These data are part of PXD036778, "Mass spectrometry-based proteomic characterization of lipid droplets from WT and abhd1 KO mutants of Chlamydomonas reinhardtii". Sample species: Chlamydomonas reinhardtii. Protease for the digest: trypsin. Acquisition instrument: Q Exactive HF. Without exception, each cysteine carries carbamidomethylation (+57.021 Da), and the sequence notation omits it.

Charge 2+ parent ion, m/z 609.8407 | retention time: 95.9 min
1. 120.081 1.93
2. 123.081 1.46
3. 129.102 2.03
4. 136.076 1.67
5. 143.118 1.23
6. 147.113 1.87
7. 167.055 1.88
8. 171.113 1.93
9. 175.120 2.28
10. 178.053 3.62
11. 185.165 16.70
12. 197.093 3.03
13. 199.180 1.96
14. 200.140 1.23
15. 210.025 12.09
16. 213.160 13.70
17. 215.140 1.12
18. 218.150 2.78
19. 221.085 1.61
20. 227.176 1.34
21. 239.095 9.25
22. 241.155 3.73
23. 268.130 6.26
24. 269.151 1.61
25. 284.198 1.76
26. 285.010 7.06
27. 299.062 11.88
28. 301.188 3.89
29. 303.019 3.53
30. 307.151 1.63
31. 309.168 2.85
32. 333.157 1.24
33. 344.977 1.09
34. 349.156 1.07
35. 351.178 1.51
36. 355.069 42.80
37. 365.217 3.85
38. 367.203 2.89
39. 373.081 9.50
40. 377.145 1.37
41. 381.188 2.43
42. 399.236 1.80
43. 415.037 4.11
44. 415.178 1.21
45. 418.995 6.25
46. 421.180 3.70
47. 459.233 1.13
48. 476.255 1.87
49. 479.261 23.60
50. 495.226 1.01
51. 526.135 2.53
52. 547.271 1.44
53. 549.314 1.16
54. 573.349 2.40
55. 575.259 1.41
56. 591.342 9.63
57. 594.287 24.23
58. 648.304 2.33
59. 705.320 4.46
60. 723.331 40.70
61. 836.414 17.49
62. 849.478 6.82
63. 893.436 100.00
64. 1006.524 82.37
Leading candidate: VLLGIEDGGFAK (99%)
Precursor error: +1.0 ppm
Matched intensity: 65%
Taxon: Chlamydomonas reinhardtii
Order not shown by the fragments: V1-L2
Fragment ions: y1 147.113, y2 218.150, y3 365.217, y5 479.261, y6 594.287, y7 723.331, y8 836.414, y9 893.436, y10 1006.524, b2 213.160, y1-H2O 129.102, y2-H2O 200.140, y7-H2O 705.320, a2 185.165, internal LG-CO 143.118, internal LG 171.113, internal LL-CO 199.180, internal LL 227.176, internal LLG 284.198, internal GGFA 333.157, internal DGGF 377.145, imm. F 120.081